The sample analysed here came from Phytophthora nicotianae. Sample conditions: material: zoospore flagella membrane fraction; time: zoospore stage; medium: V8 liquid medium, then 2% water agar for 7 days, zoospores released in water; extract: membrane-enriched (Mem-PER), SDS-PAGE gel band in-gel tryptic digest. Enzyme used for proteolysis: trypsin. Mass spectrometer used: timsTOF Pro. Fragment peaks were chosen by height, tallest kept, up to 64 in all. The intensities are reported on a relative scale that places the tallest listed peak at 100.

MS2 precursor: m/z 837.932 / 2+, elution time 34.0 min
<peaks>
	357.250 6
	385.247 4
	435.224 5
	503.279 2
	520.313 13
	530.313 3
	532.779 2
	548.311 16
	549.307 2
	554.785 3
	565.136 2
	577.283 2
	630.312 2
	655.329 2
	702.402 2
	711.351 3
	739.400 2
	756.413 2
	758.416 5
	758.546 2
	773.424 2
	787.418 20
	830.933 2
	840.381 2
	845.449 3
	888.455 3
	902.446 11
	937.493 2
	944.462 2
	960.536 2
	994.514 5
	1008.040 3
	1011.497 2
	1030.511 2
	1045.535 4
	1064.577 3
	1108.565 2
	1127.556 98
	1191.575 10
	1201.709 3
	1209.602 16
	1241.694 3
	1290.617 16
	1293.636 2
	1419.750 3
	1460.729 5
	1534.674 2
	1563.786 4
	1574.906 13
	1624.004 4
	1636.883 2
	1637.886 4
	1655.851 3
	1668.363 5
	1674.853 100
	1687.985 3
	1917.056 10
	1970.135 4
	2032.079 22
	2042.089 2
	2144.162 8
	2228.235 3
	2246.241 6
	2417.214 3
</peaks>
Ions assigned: 577.283 = y4; 787.418 = y6 +PL; 902.446 = y7 +D; 1030.511 = y8 +Q; 1127.556 = y9 +P; 1290.617 = y10 +Y; 1460.729 = y12 +GL; 385.247 = b4; 548.311 = b5 +Y; 773.424 = b7 +PQ; 888.455 = b8 +D; 357.250 = a4; 520.313 = a5; 1674.853 = parent; 435.224 = int(TGLY)
Match: LTGLYPQDPLEC[+57.0215]LR
P(correct): 99%
Competing matches: none close
Modifications: carbamidomethylation on C12; Molecular formula: C74H119N19O23S; Cleavages seen: 7 of 13; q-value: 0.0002; Residues the ladder does not order: L1-T2, G3-L4, P9-L10, E11-R14